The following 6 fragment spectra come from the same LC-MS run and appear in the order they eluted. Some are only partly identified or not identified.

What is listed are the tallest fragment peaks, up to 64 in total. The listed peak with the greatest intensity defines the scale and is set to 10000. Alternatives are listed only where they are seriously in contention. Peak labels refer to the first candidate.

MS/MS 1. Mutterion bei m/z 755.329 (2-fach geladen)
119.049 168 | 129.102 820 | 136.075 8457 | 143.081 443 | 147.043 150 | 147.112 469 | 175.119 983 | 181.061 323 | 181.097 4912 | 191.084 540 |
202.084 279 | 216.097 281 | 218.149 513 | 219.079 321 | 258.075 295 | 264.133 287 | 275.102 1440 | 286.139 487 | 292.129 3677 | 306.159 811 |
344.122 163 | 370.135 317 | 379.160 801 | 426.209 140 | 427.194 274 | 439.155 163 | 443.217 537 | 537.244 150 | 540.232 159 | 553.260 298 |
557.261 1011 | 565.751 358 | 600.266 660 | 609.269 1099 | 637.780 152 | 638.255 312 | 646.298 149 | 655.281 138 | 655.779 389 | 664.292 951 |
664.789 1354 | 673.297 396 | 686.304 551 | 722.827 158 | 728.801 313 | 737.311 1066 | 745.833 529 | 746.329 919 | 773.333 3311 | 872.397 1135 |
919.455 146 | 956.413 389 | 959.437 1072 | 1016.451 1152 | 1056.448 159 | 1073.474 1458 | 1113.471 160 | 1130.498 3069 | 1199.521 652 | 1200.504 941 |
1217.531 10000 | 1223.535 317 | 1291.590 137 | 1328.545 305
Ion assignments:
* 1217.531 = y12+
* 136.075 = immonium Y
* 292.129 = b2+
* 773.333 = y6+
* 1130.498 = y11+
* 1073.474 = y10+
* 275.102 = b2-NH3+
* 664.789 = y13-NH3++
* 1016.451 = y9+
* 872.397 = y7+
* 609.269 = y12++
* 959.437 = y8+
* 557.261 = y4+
* 175.119 = y1+
* 664.292 = y13-H2O++
* 1200.504 = y12-NH3+
* 306.159 = y2+
* 379.160 = b3+
* 600.266 = y12-H2O++
* 1199.521 = y12-H2O+
* 686.304 = y5+
* 443.217 = y3+
* 673.297 = y13++
* 565.751 = y11++
* 264.133 = a2+
* 216.097 = internal QS
* 202.084 = internal SGG
* 1113.471 = y11-NH3+
* 540.232 = y4-NH3+
* 1056.448 = y10-NH3+
* 537.244 = y10++
ID: YQSGGGSVSENHMR picked at isotope +1 (prob. 90%)
Modifications: none
Molecular formula: C60H93N21O23S
Residues the ladder does not order: none

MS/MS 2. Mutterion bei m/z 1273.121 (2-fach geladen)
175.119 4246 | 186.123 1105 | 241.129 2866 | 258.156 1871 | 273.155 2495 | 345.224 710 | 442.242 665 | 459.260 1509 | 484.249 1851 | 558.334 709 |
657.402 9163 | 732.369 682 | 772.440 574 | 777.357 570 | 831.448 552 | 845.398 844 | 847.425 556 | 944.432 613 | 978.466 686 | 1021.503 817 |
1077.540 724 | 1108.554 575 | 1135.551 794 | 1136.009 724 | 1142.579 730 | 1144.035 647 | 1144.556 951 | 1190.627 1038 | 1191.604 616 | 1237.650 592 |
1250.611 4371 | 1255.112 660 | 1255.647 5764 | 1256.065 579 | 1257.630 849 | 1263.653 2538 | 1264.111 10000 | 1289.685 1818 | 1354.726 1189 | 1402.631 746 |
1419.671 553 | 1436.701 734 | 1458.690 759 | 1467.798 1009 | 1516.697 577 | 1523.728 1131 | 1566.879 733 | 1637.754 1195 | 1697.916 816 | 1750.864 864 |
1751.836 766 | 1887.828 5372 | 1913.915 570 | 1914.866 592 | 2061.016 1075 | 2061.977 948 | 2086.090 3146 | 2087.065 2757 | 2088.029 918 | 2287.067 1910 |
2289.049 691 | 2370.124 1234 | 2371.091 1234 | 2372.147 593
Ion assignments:
* 1264.111 = precursor-NH3++
* 657.402 = y6+
* 1255.647 = y11-H2O+
* 175.119 = y1+
* 241.129 = b2-NH3+
* 1263.653 = precursor-H2O++
* 258.156 = b2+
* 484.249 = b4+
* 459.260 = y4+
* 2370.124 = b20+
* 2061.016 = y17+
* 1750.864 = y15+
* 1021.503 = b8+
* 1135.551 = y19-NH3++
* 1402.631 = b11+
* 345.224 = y3+
* 558.334 = y5+
* 442.242 = y4-NH3+
* 944.432 = b15++
* 1516.697 = b12+
* 1108.554 = b9+
* 772.440 = y7+
* 777.357 = b6-NH3+
ID: TRPEFYLNSYMNKQDVVNAVR picked at isotope +1 (prob. 65%) or TRPEFYLNSYMNKQ[Deamidated]DVVNAVR (prob. 20%)

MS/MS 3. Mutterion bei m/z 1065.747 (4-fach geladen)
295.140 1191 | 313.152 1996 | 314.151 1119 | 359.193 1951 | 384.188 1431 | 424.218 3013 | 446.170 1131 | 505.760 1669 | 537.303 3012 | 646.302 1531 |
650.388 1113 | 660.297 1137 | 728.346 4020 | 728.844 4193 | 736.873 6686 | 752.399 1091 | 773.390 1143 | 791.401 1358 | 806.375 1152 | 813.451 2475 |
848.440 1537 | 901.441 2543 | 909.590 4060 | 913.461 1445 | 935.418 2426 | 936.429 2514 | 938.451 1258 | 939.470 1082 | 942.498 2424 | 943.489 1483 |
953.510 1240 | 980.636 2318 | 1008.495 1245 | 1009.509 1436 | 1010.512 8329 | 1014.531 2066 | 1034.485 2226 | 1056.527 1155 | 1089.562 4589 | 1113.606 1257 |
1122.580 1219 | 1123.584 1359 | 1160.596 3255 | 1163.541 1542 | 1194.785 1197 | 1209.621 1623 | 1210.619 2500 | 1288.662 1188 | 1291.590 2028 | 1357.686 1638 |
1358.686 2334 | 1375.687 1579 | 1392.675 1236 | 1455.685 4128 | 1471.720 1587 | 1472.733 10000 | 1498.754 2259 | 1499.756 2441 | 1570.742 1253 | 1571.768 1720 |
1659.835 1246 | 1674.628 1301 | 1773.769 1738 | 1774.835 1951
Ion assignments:
* 1472.733 = y12+
* 736.873 = y12++
* 1089.562 = y8+
* 1160.596 = y9+
* 424.218 = y3+
* 537.303 = y4+
* 901.441 = b8+
* 1210.619 = b11-H2O+
* 813.451 = y6+
* 942.498 = y7+
* 1358.686 = y11-NH3+
* 1014.531 = b9+
* 313.152 = internal PSQ
* 1357.686 = y11-H2O+
* 1375.687 = y11+
* 384.188 = internal PSQA
* 1113.606 = b10+
* 1570.742 = b14-NH3+
* 295.140 = internal PSQ-H2O
* 1288.662 = y10+
* 773.390 = b7+
* 660.297 = internal PSQAFE
* 446.170 = internal VDC[Carbamidomethyl]A
* 314.151 = b3-H2O+
* 650.388 = y5+
ID: MLSLAEQQLVDC[Carbamidomethyl]AQDFNNHGC[Carbamidomethyl]QGGLPSQAFEYILYNK picked at isotope +1 (prob. 85%)
Modifications: carbamidomethylation on C12 and carbamidomethylation on C21
Molecular formula: C185H280N50O60S3
Residues the ladder does not order: M1-Q7, D11-L25, Y35-K37

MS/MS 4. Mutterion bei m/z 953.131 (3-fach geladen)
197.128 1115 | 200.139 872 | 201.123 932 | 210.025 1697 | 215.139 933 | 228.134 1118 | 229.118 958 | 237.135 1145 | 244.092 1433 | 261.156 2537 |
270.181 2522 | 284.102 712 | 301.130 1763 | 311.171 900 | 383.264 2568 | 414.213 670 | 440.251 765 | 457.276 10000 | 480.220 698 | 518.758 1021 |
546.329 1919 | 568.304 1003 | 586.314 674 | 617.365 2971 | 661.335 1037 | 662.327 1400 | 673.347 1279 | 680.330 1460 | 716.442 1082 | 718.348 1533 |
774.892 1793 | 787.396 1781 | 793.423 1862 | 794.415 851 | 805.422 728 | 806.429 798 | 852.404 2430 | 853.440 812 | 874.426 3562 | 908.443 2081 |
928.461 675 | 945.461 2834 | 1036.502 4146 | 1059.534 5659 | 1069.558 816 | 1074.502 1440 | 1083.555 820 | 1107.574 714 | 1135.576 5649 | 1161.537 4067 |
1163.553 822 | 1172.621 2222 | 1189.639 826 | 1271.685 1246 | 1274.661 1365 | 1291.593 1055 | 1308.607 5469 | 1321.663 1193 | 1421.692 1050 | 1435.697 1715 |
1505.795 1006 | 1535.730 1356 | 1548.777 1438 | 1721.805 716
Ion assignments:
* 457.276 = y4+
* 1135.576 = b10+
* 1308.607 = y12+
* 1036.502 = b9+
* 1161.537 = y11+
* 874.426 = y8+
* 945.461 = y9+
* 261.156 = y2+
* 852.404 = y15-H2O++
* 908.443 = b8+
* 793.423 = b7+
* 774.892 = b13++
* 787.396 = y7+
* 301.130 = internal WN
* 1435.697 = b12+
* 718.348 = b12++
* 680.330 = b6+
* 1074.502 = y10+
* 1548.777 = b13+
* 244.092 = internal NE
* 662.327 = b6-H2O+
* 1535.730 = y14+
* 673.347 = y6+
* 1321.663 = b11+
* 237.135 = b2+
* 228.134 = internal QV
* 197.128 = internal PV
* 1291.593 = y12-NH3+
* 1421.692 = y13+
* 661.335 = b11++
* 518.758 = b9++
* 568.304 = y5-H2O+
* 229.118 = internal LD
* 201.123 = internal SI
* 311.171 = internal PVN
* 200.139 = internal QV-CO
* 440.251 = y4-NH3+
* 1721.805 = y15+
* 1107.574 = a10+
* 480.220 = b4+
* 586.314 = y5+
* 414.213 = internal QVW
ID: VHNESILDQVWNIFSEASNSEPVNK picked at isotope +1 (prob. 90%)
Modifications: none
Molecular formula: C125H190N34O43
Residues the ladder does not order: V1-H2, N3-E4, S5-I6, P22-V23, N24-K25

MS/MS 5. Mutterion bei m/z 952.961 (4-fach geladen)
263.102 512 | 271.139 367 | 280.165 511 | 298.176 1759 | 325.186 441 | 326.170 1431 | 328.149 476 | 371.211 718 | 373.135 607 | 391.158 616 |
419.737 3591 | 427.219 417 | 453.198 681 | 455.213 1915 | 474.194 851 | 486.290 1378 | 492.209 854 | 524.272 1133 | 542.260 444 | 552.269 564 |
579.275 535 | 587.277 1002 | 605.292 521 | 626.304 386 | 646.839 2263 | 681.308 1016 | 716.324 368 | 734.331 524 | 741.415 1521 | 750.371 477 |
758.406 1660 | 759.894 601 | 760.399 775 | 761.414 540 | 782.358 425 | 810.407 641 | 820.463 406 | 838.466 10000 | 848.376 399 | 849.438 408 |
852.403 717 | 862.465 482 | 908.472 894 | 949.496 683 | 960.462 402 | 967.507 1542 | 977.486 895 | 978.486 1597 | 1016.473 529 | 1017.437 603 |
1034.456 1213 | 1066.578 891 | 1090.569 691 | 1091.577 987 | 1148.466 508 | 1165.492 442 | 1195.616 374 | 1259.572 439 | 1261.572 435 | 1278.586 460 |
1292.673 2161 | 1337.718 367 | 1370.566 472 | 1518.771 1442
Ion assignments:
* 838.466 = y8+
* 419.737 = y8++
* 646.839 = y12++
* 1292.673 = y12+
* 455.213 = internal EEPV
* 298.176 = internal PVT
* 967.507 = y9+
* 741.415 = y7+
* 1518.771 = y14+
* 326.170 = internal EPV
* 486.290 = y4+
* 1034.456 = b8+
* 524.272 = internal PVTPE
* 681.308 = internal PEPEVE
* 587.277 = b5-H2O+
* 908.472 = y17++
* 1066.578 = y10+
* 492.209 = b4+
* 474.194 = b4-H2O+
* 760.399 = y14++ iso1
* 371.211 = y7++
* 949.496 = y9-H2O+
* 453.198 = internal PEPE
* 810.407 = y15++
* 391.158 = b3+
* 373.135 = internal NEE
* 1017.437 = b8-NH3+
* 759.894 = y14++
* 552.269 = internal PEPEV
* 579.275 = internal PPSAPE
* 734.331 = b6+
* 605.292 = b5+
* 263.102 = b2+
* 280.165 = internal PVT-H2O
* 1148.466 = b9-NH3+
* 328.149 = internal TPE
* 1278.586 = b10+
* 1165.492 = b9+
* 427.219 = internal EPVT
* 820.463 = y8-H2O+
* 848.376 = b7+
* 1195.616 = y11+
* 716.324 = b6-H2O+
ID: DFQTLENWMLQTLNEEPVTPEPEVEPPSAPELK picked at isotope +1 (prob. 50%) or DFQTLENWMLQTLN[Deamidated]EEPVTPEPEVEPPSAPELK (prob. 30%) or DFQTLENWMLQ[Deamidated]TLNEEPVTPEPEVEPPSAPELK (prob. 10%)

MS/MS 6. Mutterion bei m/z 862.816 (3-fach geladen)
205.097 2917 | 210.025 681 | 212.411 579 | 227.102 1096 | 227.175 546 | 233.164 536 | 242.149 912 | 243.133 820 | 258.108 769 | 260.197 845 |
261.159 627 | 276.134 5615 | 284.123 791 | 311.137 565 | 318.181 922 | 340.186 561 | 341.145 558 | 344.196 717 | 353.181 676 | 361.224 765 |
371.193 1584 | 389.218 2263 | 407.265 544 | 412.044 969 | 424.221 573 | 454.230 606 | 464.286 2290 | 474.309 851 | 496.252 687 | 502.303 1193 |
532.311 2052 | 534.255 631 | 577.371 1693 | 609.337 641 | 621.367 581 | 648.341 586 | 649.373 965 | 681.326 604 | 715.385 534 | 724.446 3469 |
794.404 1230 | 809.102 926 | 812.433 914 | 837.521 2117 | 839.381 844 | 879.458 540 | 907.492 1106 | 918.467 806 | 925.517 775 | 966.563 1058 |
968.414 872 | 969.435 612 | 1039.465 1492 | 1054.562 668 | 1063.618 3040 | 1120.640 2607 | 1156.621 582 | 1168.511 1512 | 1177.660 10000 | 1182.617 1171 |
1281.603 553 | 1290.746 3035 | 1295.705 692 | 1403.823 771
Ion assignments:
* 1177.660 = y11+
* 276.134 = b3+
* 724.446 = y6+
* 1063.618 = y9+
* 1290.746 = y12+
* 205.097 = b2+
* 1120.640 = y10+
* 464.286 = y4+
* 389.218 = b4+
* 837.521 = y7+
* 532.311 = y9++
* 577.371 = y5+
* 371.193 = internal LEQ
* 502.303 = b5+
* 1182.617 = b10+
* 227.102 = internal PE
* 966.563 = y8+
* 649.373 = b6+
* 318.181 = internal FLG
* 812.433 = b7+
* 242.149 = internal QL
* 474.309 = a5+
* 260.197 = y2+
* 243.133 = internal LE
* 284.123 = internal GPE
* 925.517 = b8+
* 1403.823 = y13+
* 258.108 = internal EQ
* 361.224 = a4+
* 1295.705 = b11+
* 353.181 = internal LEQ-H2O
* 1054.562 = b9+
* 534.255 = internal YLEQ
* 261.159 = internal LF
* 424.221 = internal LFY
* 311.137 = internal FY
* 340.186 = internal PEI
* 341.145 = internal GGPE
* 227.175 = internal LL
* 407.265 = y3+
* 233.164 = internal LF-CO
ID: GFALLFYLEQLLGGPEIFLGFLK picked at isotope +1 (prob. 90%)
Modifications: none
Molecular formula: C130H193N25O30
Residues the ladder does not order: G1-F2, L22-K23

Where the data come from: The sample under study is from Homo sapiens. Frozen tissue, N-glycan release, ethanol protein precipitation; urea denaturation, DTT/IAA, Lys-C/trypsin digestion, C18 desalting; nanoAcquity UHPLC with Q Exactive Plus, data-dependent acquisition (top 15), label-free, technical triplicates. Conditions of this sample: material: lung tissue; clinical group: lung adenocarcinoma tumor; method: nanoLC-MS/MS, Q Exactive Plus, data-dependent, label-free. Protein digestion was performed with trypsin. The peptide ions were fragmented by HCD.